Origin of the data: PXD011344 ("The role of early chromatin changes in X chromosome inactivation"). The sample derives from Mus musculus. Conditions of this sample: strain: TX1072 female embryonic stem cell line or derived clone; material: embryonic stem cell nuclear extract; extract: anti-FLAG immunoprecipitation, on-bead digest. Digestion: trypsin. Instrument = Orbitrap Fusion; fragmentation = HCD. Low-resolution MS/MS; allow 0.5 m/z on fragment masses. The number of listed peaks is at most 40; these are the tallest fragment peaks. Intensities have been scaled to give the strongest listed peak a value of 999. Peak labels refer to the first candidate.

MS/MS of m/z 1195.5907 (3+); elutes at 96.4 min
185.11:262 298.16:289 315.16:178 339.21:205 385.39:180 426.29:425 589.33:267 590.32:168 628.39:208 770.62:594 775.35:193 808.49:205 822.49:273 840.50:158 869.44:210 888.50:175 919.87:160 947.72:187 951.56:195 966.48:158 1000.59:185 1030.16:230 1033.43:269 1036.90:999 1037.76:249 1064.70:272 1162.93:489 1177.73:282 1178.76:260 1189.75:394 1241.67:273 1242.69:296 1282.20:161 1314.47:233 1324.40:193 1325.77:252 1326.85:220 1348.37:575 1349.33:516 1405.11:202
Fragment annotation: 185.11 is b2, 298.16 is b3, 426.29 is b4, 589.33 is b5, 775.35 is b7, 822.49 is y7, 840.50 is y14^2, 888.50 is b8, 919.87 is y16^2, 951.56 is y8, 1064.70 is y9, 1177.73 is y10, 1178.76 is y10+i, 1189.75 is precursor-H2O^3
Candidate peptides:
#1 SPLQYADICPDPSASCVTGFNQILLESHRPVQV, probability 90%
Mods: none | Chemical formula: C157H246N42O50S2 | Mass error: +1.8 ppm | Share of listed intensity explained: 32% | Backbone bonds with an ion: 12 of 32 | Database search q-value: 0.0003 | Protein: Unconventional myosin-XIX (Myo19, Q5SV80) | Residues: 931-963 | Taxon: Mus musculus | Measured neutral mass: 3583.750 Da